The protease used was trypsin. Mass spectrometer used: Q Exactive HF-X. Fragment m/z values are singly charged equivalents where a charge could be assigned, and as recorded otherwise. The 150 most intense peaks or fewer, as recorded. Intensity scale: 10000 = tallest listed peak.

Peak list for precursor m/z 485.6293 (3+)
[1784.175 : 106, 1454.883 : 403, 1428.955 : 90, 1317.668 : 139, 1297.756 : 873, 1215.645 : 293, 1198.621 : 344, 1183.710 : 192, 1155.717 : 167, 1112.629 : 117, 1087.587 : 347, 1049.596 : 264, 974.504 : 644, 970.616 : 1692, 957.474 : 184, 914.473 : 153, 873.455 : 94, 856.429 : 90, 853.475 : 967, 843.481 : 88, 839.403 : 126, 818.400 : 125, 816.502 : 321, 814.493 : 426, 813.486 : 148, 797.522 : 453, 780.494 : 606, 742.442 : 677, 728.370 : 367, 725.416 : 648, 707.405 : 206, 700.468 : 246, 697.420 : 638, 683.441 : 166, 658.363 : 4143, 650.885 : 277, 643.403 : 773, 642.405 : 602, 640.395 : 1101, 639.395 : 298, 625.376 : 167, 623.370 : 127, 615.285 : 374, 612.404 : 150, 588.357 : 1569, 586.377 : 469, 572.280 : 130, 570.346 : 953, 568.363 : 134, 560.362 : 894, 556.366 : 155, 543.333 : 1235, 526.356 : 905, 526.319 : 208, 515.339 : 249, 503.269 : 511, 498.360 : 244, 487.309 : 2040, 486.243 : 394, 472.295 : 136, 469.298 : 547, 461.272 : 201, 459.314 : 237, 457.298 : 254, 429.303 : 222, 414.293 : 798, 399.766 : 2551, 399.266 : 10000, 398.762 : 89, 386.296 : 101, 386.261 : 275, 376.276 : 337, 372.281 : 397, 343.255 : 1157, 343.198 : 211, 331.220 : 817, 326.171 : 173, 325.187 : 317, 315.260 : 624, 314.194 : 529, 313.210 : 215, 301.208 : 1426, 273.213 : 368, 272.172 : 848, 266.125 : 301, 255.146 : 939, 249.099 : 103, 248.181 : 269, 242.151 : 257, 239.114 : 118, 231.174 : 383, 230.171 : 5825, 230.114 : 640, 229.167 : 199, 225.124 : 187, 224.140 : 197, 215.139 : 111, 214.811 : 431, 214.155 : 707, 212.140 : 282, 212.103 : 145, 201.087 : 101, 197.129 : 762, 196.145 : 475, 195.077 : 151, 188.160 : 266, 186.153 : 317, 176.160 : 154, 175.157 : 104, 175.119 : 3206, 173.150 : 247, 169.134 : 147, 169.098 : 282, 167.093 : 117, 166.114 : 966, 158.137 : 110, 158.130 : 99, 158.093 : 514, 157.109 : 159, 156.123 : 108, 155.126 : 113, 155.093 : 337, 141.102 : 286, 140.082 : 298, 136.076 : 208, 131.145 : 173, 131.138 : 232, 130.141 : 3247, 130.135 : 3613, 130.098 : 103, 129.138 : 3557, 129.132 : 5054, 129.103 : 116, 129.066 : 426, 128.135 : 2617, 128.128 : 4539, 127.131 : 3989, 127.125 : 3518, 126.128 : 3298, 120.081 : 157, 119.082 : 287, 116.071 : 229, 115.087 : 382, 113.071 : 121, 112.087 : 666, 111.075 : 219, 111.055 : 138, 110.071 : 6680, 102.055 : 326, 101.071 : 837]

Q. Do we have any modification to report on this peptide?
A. Yes; a TMT 6/10/11-plex tag on the N-terminus and a TMT 6/10/11-plex tag on K7.

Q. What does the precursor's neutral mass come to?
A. Neutral mass = 3 × (m/z − 1.00728) = 1453.866 Da.

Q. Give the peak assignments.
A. 102.055 E immonium | 112.087 R-NH3 immonium | 126.128 tag reporter | 127.125 tag reporter | 127.131 tag reporter | 128.128 tag reporter | 128.135 tag reporter | 129.132 tag reporter | 129.138 tag reporter | 130.135 tag reporter | 130.141 tag reporter | 131.138 tag reporter | 131.145 tag reporter | 157.109 y1-H2O | 158.093 y1-NH3 | 175.119 y1 | 230.171 tag ion | 231.174 tag ion isotope | 255.146 y2-NH3 | 272.172 y2 | 315.260 a1 | 343.255 b1 | 386.296 a2 | 399.266 y5^2 | 399.766 y5^2 isotope | 414.293 b2 | 515.339 a3 | 526.356 int(PAK[TMT6plex]) | 543.333 b3 | 612.404 y3-NH3 | 658.363 b4 | 683.441 y4-NH3 | 700.468 y4 | 780.494 y5-NH3 | 797.522 y5 | 1112.629 y8 | 1155.717 a7 | 1183.710 b7 | 1454.883 precursor

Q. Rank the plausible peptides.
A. [TMT6plex]-LAEDPAK[TMT6plex]PR
ID confidence: near certain, 99%